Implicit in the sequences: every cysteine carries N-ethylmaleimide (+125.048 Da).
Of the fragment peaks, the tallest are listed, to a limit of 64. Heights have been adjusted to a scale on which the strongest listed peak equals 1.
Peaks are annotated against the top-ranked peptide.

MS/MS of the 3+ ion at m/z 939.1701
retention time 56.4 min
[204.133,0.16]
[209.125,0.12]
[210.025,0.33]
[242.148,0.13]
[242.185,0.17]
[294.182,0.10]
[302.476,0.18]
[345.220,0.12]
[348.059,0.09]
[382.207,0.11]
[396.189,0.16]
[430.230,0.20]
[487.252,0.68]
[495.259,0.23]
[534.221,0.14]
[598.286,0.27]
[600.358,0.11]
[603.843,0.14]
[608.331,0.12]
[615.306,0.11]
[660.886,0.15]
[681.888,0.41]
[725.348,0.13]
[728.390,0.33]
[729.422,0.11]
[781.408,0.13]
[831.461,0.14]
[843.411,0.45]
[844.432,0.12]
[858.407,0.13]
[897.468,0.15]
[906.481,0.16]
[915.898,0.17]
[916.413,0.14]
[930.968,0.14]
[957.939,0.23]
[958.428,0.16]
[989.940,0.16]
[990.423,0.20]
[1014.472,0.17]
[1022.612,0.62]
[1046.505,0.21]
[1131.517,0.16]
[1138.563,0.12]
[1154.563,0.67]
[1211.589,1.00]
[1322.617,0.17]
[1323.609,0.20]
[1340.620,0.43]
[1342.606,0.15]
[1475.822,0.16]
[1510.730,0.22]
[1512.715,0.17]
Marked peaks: y12 (1211.59) | y5 (487.25) | y11 (1154.56) | y8 (843.41) | y13 (1340.62) | b14^2+ (681.89) | y7 (728.39) | y6-NH3 (598.29) | y15 (1510.73) | y13-NH3 (1323.61) | y4 (430.23) | y13-H2O (1322.62) | b2 (242.19) | y2 (204.13) | b17^2+ (831.46) | b12^2+ (603.84) | LQ internal (242.15) | b15-H2O^2+ (729.42) | y6 (615.31) | GPNI internal (382.21)
Sequence: LKGPNIKGDVPSVGLEGPDVDLQGPEGK (almost certain, 99%)
PTMs: none; Formula: C123H203N33O42; Explained intensity: 52%; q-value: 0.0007; Protein match: AHNAK nucleoprotein (Ahnak, A0ABK0LFP9); Position in protein: 5005-5032; Protein's organism: Rattus norvegicus; Order not shown by the fragments: L1-K2, G3-S12, P18-V20, P25-E26, G27-K28

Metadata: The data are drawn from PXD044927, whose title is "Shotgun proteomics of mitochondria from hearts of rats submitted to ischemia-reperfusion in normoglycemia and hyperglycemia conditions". Species of origin: Rattus norvegicus. The sample: material: cardiac mitochondria; treatment: ex vivo ischemia-reperfusion; medium: hyperglycemic Krebs-Henseleit buffer. Digestion of the proteins employed trypsin. Acquisition was done on Q Exactive HF.